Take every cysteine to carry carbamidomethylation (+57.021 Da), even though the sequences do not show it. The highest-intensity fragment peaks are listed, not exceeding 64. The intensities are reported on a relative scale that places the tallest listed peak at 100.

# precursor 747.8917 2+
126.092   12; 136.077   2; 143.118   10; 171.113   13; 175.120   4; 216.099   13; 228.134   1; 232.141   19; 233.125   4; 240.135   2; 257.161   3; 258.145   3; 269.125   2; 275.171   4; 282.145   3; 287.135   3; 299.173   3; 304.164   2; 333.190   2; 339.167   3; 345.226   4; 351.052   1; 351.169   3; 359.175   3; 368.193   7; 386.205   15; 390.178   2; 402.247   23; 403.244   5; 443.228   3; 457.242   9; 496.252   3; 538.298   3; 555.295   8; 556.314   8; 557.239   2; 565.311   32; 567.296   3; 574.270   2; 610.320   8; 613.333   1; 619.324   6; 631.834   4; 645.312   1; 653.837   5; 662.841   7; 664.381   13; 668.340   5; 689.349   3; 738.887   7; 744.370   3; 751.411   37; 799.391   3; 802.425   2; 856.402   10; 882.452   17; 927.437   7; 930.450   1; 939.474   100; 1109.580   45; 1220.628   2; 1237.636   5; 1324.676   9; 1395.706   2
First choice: VASQK(ac)GMSVYGLGR (confidence 99%)
Modified residues: acetylation on K5 | Molecular formula: C64H107N19O20S | Intensity explained: 86% | Protein: Calponin-3 (CNN3, Q15417) | Residues: 252-265 | Measured neutral mass: 1493.769 Da | Residues whose order the peaks leave open: none
Fragment ions:
175.120  y1
232.141  y2
345.226  y3
402.247  y4
565.311  y5
664.381  y6
751.411  y7
882.452  y8
939.474  y9
1109.580  y10
555.295  y10++
1237.636  y11
619.324  y11++
1324.676  y12
662.841  y12++
1395.706  y13
171.113  b2
258.145  b3
386.205  b4
556.314  b5
613.333  b6
744.370  b7
610.320  y11-H2O++
653.837  y12-H2O++
689.349  y13-H2O++
240.135  b3-H2O
368.193  b4-H2O
538.298  b5-H2O
143.118  a2
738.887  prec-H2O++
216.099  int. SQ
228.134  int. K(ac)G
269.125  int. ASQ-H2O
287.135  int. ASQ
299.173  int. QK(ac)
359.175  int. K(ac)GM
443.228  int. SQK(ac)G
457.242  int. ASQK(ac)
126.092  K(ac)-NH3 immonium
136.077  Y immonium

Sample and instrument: The analysed material came from Homo sapiens. Enzyme: trypsin. The method of fragmentation was HCD.